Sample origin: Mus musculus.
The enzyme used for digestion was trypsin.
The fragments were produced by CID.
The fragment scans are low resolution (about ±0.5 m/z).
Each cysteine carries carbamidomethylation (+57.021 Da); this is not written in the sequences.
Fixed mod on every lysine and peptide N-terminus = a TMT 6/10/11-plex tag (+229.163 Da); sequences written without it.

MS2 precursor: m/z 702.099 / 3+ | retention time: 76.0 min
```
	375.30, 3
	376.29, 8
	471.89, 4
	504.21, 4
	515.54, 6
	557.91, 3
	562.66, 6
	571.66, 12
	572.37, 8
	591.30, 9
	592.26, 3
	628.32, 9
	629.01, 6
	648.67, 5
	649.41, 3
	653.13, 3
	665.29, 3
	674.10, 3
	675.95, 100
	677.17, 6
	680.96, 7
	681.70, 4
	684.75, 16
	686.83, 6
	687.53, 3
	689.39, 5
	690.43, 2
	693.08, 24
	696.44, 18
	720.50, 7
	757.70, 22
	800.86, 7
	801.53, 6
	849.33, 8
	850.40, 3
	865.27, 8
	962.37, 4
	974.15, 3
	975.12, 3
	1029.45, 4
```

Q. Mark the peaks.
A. 376.29 [y1 +K], 504.21 [y2 +Q], 591.30 [y3 +S], 720.50 [y4 +E], 849.33 [y5 +E], 962.37 [y6 +I], 1029.45 [b5], 571.66 [b6++ +I], 628.32 [b7++ +I], 693.08 [b8++ +E], 757.70 [b9++ +E], 800.86 [b10++ +S], 696.44 [p-H2O+++], 592.26 [y3 13C], 850.40 [y5 13C]

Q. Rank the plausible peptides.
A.
1. KIIESIIEESQK (99%)

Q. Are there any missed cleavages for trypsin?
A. The enzyme failed to cut after K1, giving a count of 1.

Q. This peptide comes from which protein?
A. WD repeat-containing protein 44 (Wdr44, Q6NVE8), residues 62 to 73.